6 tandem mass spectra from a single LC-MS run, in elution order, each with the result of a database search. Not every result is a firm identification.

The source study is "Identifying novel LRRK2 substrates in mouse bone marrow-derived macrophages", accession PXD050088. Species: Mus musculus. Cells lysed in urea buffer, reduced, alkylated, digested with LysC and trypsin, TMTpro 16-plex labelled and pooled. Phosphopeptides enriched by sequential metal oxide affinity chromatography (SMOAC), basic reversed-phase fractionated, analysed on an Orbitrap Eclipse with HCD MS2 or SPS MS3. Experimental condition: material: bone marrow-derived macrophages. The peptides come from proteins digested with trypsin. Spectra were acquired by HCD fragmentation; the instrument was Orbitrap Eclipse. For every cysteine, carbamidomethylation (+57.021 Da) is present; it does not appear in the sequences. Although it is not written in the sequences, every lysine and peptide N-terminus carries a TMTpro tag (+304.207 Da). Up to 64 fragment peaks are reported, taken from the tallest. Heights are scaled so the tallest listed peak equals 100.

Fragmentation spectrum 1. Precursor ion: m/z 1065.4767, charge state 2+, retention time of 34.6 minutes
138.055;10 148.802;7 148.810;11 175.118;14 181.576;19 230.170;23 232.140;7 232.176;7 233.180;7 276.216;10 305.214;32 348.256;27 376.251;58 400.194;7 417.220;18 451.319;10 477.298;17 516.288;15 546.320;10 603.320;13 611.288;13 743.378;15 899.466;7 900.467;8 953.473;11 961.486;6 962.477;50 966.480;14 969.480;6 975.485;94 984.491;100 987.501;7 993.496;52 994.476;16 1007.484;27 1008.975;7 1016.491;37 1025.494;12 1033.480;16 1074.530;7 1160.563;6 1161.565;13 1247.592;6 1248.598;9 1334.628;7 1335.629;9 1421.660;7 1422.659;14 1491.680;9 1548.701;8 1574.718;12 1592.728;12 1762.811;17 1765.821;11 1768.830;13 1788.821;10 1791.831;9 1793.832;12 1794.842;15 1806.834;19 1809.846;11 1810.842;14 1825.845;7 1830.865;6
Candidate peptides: {"ATS(+79.97)SSSSSSGVGM(+15.99)SVGQGR via the M+1 peak": 0.35, "ATSS(+79.97)SSSSSGVGM(+15.99)SVGQGR via the M+1 peak": 0.20, "ATSSS(+79.97)SSSSGVGM(+15.99)SVGQGR via the M+1 peak": 0.15, "ATSSSS(+79.97)SSSGVGM(+15.99)SVGQGR via the M+1 peak": 0.05}
The doubt is over which residue is modified.
Assignments, assuming the first:
138.055;10[unassigned] 148.802;7[unassigned] 148.810;11[unassigned] 175.118;14[y1] 181.576;19[unassigned] 230.170;23[unassigned] 232.140;7[y2] 232.176;7[unassigned] 233.180;7[unassigned] 276.216;10[unassigned] 305.214;32[intact tag] 348.256;27[a1] 376.251;58[b1] 400.194;7[y4-NH3] 417.220;18[y4] 451.319;10[unassigned] 477.298;17[b2] 516.288;15[y5] 546.320;10[b3-H3PO4] 603.320;13[y6] 611.288;13[unassigned] 743.378;15[y8-CH4SO] 899.466;7[y10-CH4SO] 900.467;8[y10-CH4SO 13C] 953.473;11[unassigned] 961.486;6[unassigned] 962.477;50[unassigned] 966.480;14[unassigned] 969.480;6[unassigned] 975.485;94[unassigned] 984.491;100[unassigned] 987.501;7[unassigned] 993.496;52[unassigned] 994.476;16[unassigned] 1007.484;27[unassigned] 1008.975;7[unassigned] 1016.491;37[unassigned] 1025.494;12[unassigned] 1033.480;16[y11-NH3] 1074.530;7[unassigned] 1160.563;6[y13-CH4SO] 1161.565;13[y13-CH4SO 13C] 1247.592;6[y14-CH4SO] 1248.598;9[y14-CH4SO 13C] 1334.628;7[y15-CH4SO] 1335.629;9[y15-CH4SO 13C] 1421.660;7[y16-CH4SO] 1422.659;14[y16-CH4SO 13C] 1491.680;9[unassigned] 1548.701;8[unassigned] 1574.718;12[unassigned] 1592.728;12[unassigned] 1762.811;17[unassigned] 1765.821;11[unassigned] 1768.830;13[unassigned] 1788.821;10[unassigned] 1791.831;9[unassigned] 1793.832;12[unassigned] 1794.842;15[unassigned] 1806.834;19[unassigned] 1809.846;11[unassigned] 1810.842;14[unassigned] 1825.845;7[unassigned] 1830.865;6[unassigned]

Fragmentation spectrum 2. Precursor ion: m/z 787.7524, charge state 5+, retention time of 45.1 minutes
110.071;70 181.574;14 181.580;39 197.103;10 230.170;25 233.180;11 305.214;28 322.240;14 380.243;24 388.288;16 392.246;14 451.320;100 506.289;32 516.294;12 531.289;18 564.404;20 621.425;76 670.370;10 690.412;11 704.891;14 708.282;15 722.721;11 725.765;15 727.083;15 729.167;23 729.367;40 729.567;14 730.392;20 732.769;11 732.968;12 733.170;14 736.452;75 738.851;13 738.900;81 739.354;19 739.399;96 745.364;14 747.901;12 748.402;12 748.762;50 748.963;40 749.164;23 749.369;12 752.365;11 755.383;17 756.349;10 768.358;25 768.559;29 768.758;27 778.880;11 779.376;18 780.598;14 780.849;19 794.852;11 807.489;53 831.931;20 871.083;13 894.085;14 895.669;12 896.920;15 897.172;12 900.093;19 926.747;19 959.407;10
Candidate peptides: {"SNPQKEDS(+79.97)ADEHRS(+79.97)S(+79.97)EEESHADGLK": 0.45, "SNPQKEDS(+79.97)ADEHRS(+79.97)SEEES(+79.97)HADGLK": 0.20, "SNPQKEDS(+79.97)ADEHRSS(+79.97)EEES(+79.97)HADGLK": 0.20}
The doubt is over which residue is modified.
Taxon: Mus musculus
Assignments, assuming the first:
110.071;70[Imm-H] 181.574;14[unassigned] 181.580;39[unassigned] 197.103;10[unassigned] 230.170;25[unassigned] 233.180;11[unassigned] 305.214;28[intact tag] 322.240;14[unassigned] 380.243;24[unassigned] 388.288;16[unassigned] 392.246;14[b1] 451.320;100[y1] 506.289;32[b2] 516.294;12[y7^2] 531.289;18[unassigned] 564.404;20[y2] 621.425;76[y3] 670.370;10[unassigned] 690.412;11[int QKE] 704.891;14[unassigned] 708.282;15[unassigned] 722.721;11[unassigned] 725.765;15[unassigned] 727.083;15[unassigned] 729.167;23[unassigned] 729.367;40[unassigned] 729.567;14[unassigned] 730.392;20[unassigned] 732.769;11[unassigned] 732.968;12[unassigned] 733.170;14[unassigned] 736.452;75[y4] 738.851;13[unassigned] 738.900;81[b8-H3PO4^2] 739.354;19[unassigned] 739.399;96[b8-H3PO4^2 13C] 745.364;14[unassigned] 747.901;12[unassigned] 748.402;12[unassigned] 748.762;50[unassigned] 748.963;40[unassigned] 749.164;23[unassigned] 749.369;12[unassigned] 752.365;11[unassigned] 755.383;17[unassigned] 756.349;10[unassigned] 768.358;25[unassigned] 768.559;29[unassigned] 768.758;27[unassigned] 778.880;11[b8-H2O^2] 779.376;18[b8-NH3^2] 780.598;14[unassigned] 780.849;19[unassigned] 794.852;11[unassigned] 807.489;53[y5] 831.931;20[b10-H3PO4^2] 871.083;13[unassigned] 894.085;14[unassigned] 895.669;12[unassigned] 896.920;15[unassigned] 897.172;12[unassigned] 900.093;19[unassigned] 926.747;19[unassigned] 959.407;10[unassigned]

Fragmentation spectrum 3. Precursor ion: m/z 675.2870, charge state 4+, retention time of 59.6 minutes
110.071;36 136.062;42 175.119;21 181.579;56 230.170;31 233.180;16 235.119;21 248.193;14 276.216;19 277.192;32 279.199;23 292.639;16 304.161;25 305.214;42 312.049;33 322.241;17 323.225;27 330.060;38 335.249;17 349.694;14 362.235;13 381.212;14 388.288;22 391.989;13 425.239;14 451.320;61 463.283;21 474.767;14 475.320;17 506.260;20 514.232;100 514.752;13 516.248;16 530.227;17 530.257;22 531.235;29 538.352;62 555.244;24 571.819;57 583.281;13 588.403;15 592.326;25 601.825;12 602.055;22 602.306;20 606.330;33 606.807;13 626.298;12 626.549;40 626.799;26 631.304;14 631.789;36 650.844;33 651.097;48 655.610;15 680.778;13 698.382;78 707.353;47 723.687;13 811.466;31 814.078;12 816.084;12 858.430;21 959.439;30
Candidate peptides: {"GTEDGS(+79.97)GS(+79.97)PHS(+79.97)PPHLCSK": 0.95}
Modified residues: phosphorylation on S6, phosphorylation on S8 and phosphorylation on S11; Chemical formula: C91[13C]14H169N26[15N]4O44P3S; Error: -0.2 ppm; Bonds covered: 10 of 17; Taxon: Mus musculus
Assignments:
110.071;36[Imm-H] 136.062;42[unassigned] 175.119;21[unassigned] 181.579;56[unassigned] 230.170;31[unassigned] 233.180;16[unassigned] 235.119;21[unassigned] 248.193;14[unassigned] 276.216;19[unassigned] 277.192;32[unassigned] 279.199;23[unassigned] 292.639;16[unassigned] 304.161;25[unassigned] 305.214;42[intact tag] 312.049;33[unassigned] 322.241;17[unassigned] 323.225;27[unassigned] 330.060;38[unassigned] 335.249;17[unassigned] 349.694;14[y3^2] 362.235;13[b1] 381.212;14[unassigned] 388.288;22[unassigned] 391.989;13[unassigned] 425.239;14[unassigned] 451.320;61[y1] 463.283;21[b2] 474.767;14[y5^2] 475.320;17[unassigned] 506.260;20[unassigned] 514.232;100[unassigned] 514.752;13[unassigned] 516.248;16[unassigned] 530.227;17[unassigned] 530.257;22[unassigned] 531.235;29[unassigned] 538.352;62[y2] 555.244;24[unassigned] 571.819;57[y7^2] 583.281;13[unassigned] 588.403;15[unassigned] 592.326;25[b3] 601.825;12[unassigned] 602.055;22[unassigned] 602.306;20[unassigned] 606.330;33[y8-H3PO4^2] 606.807;13[unassigned] 626.298;12[unassigned] 626.549;40[unassigned] 626.799;26[unassigned] 631.304;14[unassigned] 631.789;36[unassigned] 650.844;33[unassigned] 651.097;48[unassigned] 655.610;15[unassigned] 680.778;13[unassigned] 698.382;78[y3] 707.353;47[b4] 723.687;13[unassigned] 811.466;31[y4] 814.078;12[unassigned] 816.084;12[unassigned] 858.430;21[unassigned] 959.439;30[unassigned]

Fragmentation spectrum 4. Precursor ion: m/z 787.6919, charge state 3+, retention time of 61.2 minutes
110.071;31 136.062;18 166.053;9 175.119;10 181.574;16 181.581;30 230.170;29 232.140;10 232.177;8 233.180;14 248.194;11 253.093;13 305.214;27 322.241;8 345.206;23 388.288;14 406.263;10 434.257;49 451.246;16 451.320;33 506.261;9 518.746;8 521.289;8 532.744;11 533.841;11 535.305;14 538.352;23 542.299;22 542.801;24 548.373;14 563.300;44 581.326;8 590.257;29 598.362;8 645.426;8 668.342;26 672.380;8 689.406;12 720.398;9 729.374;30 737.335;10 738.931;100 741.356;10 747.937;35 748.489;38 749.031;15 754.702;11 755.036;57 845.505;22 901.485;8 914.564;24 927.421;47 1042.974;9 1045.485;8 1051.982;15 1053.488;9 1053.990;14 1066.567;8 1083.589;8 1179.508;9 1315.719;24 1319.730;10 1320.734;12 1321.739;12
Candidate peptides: {"EFCADHDIS(+79.97)PDTSLRGR via the M+1 peak": 0.99}
Modified residues: phosphorylation on S9; Chemical formula: C89[13C]7H152N27[15N]2O36PS; Bonds covered: 10 of 16; Taxon: Mus musculus
Assignments:
110.071;31[Imm-H] 136.062;18[unassigned] 166.053;9[unassigned] 175.119;10[y1] 181.574;16[unassigned] 181.581;30[unassigned] 230.170;29[unassigned] 232.140;10[y2] 232.177;8[unassigned] 233.180;14[unassigned] 248.194;11[unassigned] 253.093;13[unassigned] 305.214;27[intact tag] 322.241;8[unassigned] 345.206;23[y6^2] 388.288;14[unassigned] 406.263;10[a1] 434.257;49[b1] 451.246;16[y8^2] 451.320;33[unassigned] 506.261;9[unassigned] 518.746;8[unassigned] 521.289;8[unassigned] 532.744;11[b6^2] 533.841;11[unassigned] 535.305;14[unassigned] 538.352;23[unassigned] 542.299;22[y10-H3PO4^2] 542.801;24[y10-H3PO4^2 13C] 548.373;14[unassigned] 563.300;44[unassigned] 581.326;8[b2] 590.257;29[b7^2] 598.362;8[unassigned] 645.426;8[unassigned] 668.342;26[y12-H3PO4^2] 672.380;8[y6-NH3] 689.406;12[y6] 720.398;9[unassigned] 729.374;30[unassigned] 737.335;10[unassigned] 738.931;100[unassigned] 741.356;10[b3] 747.937;35[unassigned] 748.489;38[unassigned] 749.031;15[unassigned] 754.702;11[parent-H3PO4^3] 755.036;57[parent-H3PO4^3 13C] 845.505;22[unassigned] 901.485;8[y8] 914.564;24[unassigned] 927.421;47[b5] 1042.974;9[unassigned] 1045.485;8[unassigned] 1051.982;15[unassigned] 1053.488;9[unassigned] 1053.990;14[unassigned] 1066.567;8[unassigned] 1083.589;8[y10-H3PO4] 1179.508;9[b7] 1315.719;24[unassigned] 1319.730;10[unassigned] 1320.734;12[unassigned] 1321.739;12[unassigned]

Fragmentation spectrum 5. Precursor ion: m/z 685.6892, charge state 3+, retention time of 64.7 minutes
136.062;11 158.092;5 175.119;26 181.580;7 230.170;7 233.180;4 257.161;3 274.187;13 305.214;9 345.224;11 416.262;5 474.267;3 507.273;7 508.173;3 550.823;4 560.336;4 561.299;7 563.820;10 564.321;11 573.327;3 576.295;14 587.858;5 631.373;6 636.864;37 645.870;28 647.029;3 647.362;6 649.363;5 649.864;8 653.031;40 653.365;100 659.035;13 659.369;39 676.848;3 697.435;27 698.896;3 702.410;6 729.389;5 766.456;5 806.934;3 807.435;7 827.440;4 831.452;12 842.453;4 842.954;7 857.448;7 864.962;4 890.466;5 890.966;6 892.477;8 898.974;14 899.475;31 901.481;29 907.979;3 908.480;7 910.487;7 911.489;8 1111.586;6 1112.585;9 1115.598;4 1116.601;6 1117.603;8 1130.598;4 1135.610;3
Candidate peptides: {"PGTAAELRQS(+79.97)VSEAVR": 0.99}
Modified residues: phosphorylation on S10; Chemical formula: C77[13C]7H145N24[15N]2O31P; Error: -1.2 ppm; Bonds covered: 10 of 15; Taxon: Mus musculus
Assignments:
136.062;11[unassigned] 158.092;5[y1-NH3] 175.119;26[y1] 181.580;7[unassigned] 230.170;7[unassigned] 233.180;4[unassigned] 257.161;3[y2-NH3] 274.187;13[y2] 305.214;9[intact tag] 345.224;11[y3] 416.262;5[unassigned] 474.267;3[y4] 507.273;7[y9-H3PO4^2] 508.173;3[unassigned] 550.823;4[b8^2] 560.336;4[b3] 561.299;7[y5] 563.820;10[y10-H3PO4^2] 564.321;11[y10-H3PO4^2 13C] 573.327;3[unassigned] 576.295;14[unassigned] 587.858;5[unassigned] 631.373;6[b4] 636.864;37[unassigned] 645.870;28[unassigned] 647.029;3[unassigned] 647.362;6[unassigned] 649.363;5[b10-H3PO4^2] 649.864;8[unassigned] 653.031;40[parent-H3PO4^3] 653.365;100[unassigned] 659.035;13[unassigned] 659.369;39[unassigned] 676.848;3[unassigned] 697.435;27[unassigned] 698.896;3[b11-H3PO4^2] 702.410;6[b5] 729.389;5[y7-H3PO4] 766.456;5[unassigned] 806.934;3[b13-H3PO4^2] 807.435;7[unassigned] 827.440;4[unassigned] 831.452;12[b6] 842.453;4[b14-H3PO4^2] 842.954;7[b14-H3PO4^2 13C] 857.448;7[y8-H3PO4] 864.962;4[unassigned] 890.466;5[unassigned] 890.966;6[unassigned] 892.477;8[unassigned] 898.974;14[unassigned] 899.475;31[unassigned] 901.481;29[unassigned] 907.979;3[unassigned] 908.480;7[unassigned] 910.487;7[unassigned] 911.489;8[unassigned] 1111.586;6[unassigned] 1112.585;9[unassigned] 1115.598;4[unassigned] 1116.601;6[unassigned] 1117.603;8[unassigned] 1130.598;4[unassigned] 1135.610;3[unassigned]

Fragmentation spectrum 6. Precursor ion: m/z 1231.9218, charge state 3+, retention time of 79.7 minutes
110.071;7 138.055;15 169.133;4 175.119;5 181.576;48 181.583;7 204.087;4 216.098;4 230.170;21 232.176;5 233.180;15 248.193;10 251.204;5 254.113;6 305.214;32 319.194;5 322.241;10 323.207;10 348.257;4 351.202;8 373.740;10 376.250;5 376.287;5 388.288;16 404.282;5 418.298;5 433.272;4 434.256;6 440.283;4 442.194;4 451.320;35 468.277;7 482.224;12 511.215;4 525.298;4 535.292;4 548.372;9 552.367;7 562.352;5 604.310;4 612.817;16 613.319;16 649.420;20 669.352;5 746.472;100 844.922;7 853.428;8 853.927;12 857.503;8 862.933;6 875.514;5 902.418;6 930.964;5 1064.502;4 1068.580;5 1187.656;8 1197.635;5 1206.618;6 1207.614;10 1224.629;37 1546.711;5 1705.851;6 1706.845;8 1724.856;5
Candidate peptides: {"YGGSVGSRSS(+79.97)PPATDPGPVPSS(+79.97)PSQEPPTK via the M+2 peak": 0.55, "YGGSVGSRSS(+79.97)PPATDPGPVPS(+79.97)SPSQEPPTK via the M+2 peak": 0.20, "YGGSVGSRS(+79.97)SPPATDPGPVPSS(+79.97)PSQEPPTK via the M+2 peak": 0.10}
The doubt is over which residue is modified.
Taxon: Mus musculus
Assignments, assuming the first:
110.071;7[unassigned] 138.055;15[unassigned] 169.133;4[unassigned] 175.119;5[unassigned] 181.576;48[unassigned] 181.583;7[unassigned] 204.087;4[unassigned] 216.098;4[int SQ] 230.170;21[unassigned] 232.176;5[unassigned] 233.180;15[unassigned] 248.193;10[unassigned] 251.204;5[unassigned] 254.113;6[unassigned] 305.214;32[intact tag] 319.194;5[unassigned] 322.241;10[unassigned] 323.207;10[unassigned] 348.257;4[unassigned] 351.202;8[int PGPV] 373.740;10[y4^2] 376.250;5[unassigned] 376.287;5[unassigned] 388.288;16[unassigned] 404.282;5[unassigned] 418.298;5[unassigned] 433.272;4[unassigned] 434.256;6[unassigned] 440.283;4[a1] 442.194;4[int PSQE] 451.320;35[y1] 468.277;7[b1] 482.224;12[int PPATD] 511.215;4[unassigned] 525.298;4[b2] 535.292;4[unassigned] 548.372;9[unassigned] 552.367;7[y2] 562.352;5[unassigned] 604.310;4[unassigned] 612.817;16[b10-H3PO4^2] 613.319;16[b10-H3PO4^2 13C] 649.420;20[y3] 669.352;5[b4] 746.472;100[y4] 844.922;7[unassigned] 853.428;8[b15-H3PO4^2] 853.927;12[b15-H3PO4^2 13C] 857.503;8[y5-H2O] 862.933;6[unassigned] 875.514;5[y5] 902.418;6[b15^2] 930.964;5[unassigned] 1064.502;4[unassigned] 1068.580;5[b8] 1187.656;8[y8] 1197.635;5[unassigned] 1206.618;6[unassigned] 1207.614;10[unassigned] 1224.629;37[b10-H3PO4] 1546.711;5[y27-H2O^2] 1705.851;6[b15-H3PO4] 1706.845;8[b15-H3PO4 13C] 1724.856;5[unassigned]